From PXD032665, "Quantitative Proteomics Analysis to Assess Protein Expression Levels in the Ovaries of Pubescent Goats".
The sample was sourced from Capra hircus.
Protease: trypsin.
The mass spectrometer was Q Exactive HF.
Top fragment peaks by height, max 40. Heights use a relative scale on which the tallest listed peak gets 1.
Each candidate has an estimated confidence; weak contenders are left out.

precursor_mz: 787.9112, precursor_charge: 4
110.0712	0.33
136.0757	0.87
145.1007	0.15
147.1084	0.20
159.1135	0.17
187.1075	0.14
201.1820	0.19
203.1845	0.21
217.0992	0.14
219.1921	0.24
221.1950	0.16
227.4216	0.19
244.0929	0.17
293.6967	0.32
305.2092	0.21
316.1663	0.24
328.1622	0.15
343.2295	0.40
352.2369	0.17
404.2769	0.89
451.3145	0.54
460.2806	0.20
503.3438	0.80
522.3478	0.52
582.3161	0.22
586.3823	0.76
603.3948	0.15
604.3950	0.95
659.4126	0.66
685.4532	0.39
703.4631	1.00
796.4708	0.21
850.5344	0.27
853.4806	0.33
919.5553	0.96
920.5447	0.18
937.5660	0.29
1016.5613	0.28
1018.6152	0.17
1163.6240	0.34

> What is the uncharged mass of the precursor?
The value is 3147.616 Da, the product of (m/z − 1.00728) and 4.

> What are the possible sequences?
(itraq8)-VVTVFSVADGYSENNVFYGHHAK(itraq8)
Reliability: 99%

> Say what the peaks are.
110.0712 = Imm-H; 136.0757 = Imm-Y; 159.1135 = SV-28 internal; 187.1075 = SV internal; 244.0929 = EN internal; 305.2092 = whole tag; 328.1622 = NNV internal; 404.2769 = b1; 451.3145 = y1; 503.3438 = b2; 522.3478 = y2; 582.3161 = y7^2; 586.3823 = b3-18; 604.3950 = b3; 659.4126 = y3; 685.4532 = b4-18; 703.4631 = b4; 796.4708 = y4; 850.5344 = b5; 853.4806 = y5; 919.5553 = b6-18; 937.5660 = b6; 1016.5613 = y6; 1018.6152 = b7-18; 1163.6240 = y7

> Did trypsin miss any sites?
None present.

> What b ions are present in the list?
b1, b2, b3, b4, b5 and b6.